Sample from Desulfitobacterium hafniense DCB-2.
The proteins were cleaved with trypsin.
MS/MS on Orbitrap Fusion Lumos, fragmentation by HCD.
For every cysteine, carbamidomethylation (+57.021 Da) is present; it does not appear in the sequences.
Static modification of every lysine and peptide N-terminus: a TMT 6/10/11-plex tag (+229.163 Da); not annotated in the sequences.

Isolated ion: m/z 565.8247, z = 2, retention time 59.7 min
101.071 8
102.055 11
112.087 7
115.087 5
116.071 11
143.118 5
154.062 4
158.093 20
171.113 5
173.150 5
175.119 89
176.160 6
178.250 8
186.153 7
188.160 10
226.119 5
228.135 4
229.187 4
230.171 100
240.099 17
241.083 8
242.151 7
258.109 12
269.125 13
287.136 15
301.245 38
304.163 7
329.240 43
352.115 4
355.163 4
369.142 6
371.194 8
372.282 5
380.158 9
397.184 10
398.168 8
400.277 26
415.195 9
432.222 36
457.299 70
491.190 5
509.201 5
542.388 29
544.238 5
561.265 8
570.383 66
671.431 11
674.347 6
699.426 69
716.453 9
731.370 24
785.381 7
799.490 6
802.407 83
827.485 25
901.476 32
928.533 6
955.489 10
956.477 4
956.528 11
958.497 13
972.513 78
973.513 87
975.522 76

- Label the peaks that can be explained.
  {"y1+ +R": 175.119, "y2+ +E": 304.163, "y3+ +Q": 432.222, "y4+ +E": 561.265, "y5+ +I": 674.347, "y6+ +G": 731.370, "y7+ +A": 802.407, "b1+ +V": 329.240, "b2+ +A": 400.277, "b3+ +G": 457.299, "b4+ +I": 570.383, "b5+ +E": 699.426, "b6+ +Q": 827.485, "b7+ +E": 956.528, "y1-NH3+": 158.093, "y2-NH3+": 287.136, "y3-NH3+": 415.195, "y4-NH3+": 544.238, "y7-NH3+": 785.381, "a1+": 301.245, "a2+": 372.282, "a4+": 542.388, "a5+": 671.431, "a6+": 799.490, "a7+": 928.533, "GI-CO internal": 143.118, "GI internal": 171.113, "EQ-H2O internal": 240.099, "AGI internal": 242.151, "EQ internal": 258.109, "IEQ internal": 371.194, "immonium Q": 101.071, "immonium E": 102.055, "immonium R-NH3": 112.087, "tag ion": 230.171}

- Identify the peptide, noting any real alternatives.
  VAGIEQER, probability 0.99

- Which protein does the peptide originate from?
  Chromosome partition protein Smc (smc, B8FRR8), residues 767 to 774.

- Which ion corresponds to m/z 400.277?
  m/z 400.277 is identified as b2+, representing the first 2 residues (VA), charge 1+.